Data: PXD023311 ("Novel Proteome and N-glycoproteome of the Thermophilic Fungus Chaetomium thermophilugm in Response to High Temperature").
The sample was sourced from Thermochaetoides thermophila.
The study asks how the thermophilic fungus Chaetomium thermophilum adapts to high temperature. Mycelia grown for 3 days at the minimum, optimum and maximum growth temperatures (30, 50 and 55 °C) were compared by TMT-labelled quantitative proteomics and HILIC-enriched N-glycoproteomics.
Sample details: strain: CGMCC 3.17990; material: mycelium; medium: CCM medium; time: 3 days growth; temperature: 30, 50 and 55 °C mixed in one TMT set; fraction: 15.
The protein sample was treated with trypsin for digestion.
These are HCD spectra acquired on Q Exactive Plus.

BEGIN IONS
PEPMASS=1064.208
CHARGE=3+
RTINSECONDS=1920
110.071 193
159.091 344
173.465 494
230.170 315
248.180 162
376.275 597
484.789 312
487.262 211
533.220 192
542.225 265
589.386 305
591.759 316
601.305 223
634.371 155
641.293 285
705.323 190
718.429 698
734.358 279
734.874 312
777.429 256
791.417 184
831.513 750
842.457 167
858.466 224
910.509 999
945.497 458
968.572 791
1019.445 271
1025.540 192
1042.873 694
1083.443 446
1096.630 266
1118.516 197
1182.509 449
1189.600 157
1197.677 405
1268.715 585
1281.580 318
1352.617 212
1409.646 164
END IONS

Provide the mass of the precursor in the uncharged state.
Mass (neutral) 3189.602 Da, computed as (m/z − 1.00728) × 3.

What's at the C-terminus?
Lysine, written K.

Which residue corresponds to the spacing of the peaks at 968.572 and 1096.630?
The peaks are 128.058 apart, matching glutamine (Q) with residue mass 128.059.

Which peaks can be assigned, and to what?
y1 +K[+229.1629]: 376.275
y3 +NV: 589.386
y4 +E: 718.429
y5 +L: 831.513
y6 +H: 968.572
y6++: 484.789
y7 +Q: 1096.630
y8 +T: 1197.677
y9 +A: 1268.715
y11++ +WV: 777.429
b6: 734.358
b9 +M[+15.9949]SD: 1083.443
b10 +V: 1182.509
b11 +V: 1281.580
b12 +A: 1352.617
b13 +G: 1409.646
b9-CH4SO: 1019.445
b10-CH4SO: 1118.516
p-CH4SO+++: 1042.873
immonium H: 110.071
immonium W: 159.091
intact tag: 230.170

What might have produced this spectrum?
* [+229.1629]-SN[+0.9840]GSGTM[+15.9949]SDVVAGVEWVATQHLENVK[+229.1629]	90%

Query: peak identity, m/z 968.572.
m/z 968.572 is identified as y6, representing the last 6 residues (HLENVK), charge 1+.

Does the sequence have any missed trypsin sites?
None present.

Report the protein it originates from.
Serine-type endopeptidase-like protein (CTHT_0008160, G0RZZ4, Chaetomium thermophilum), residues 252 to 277.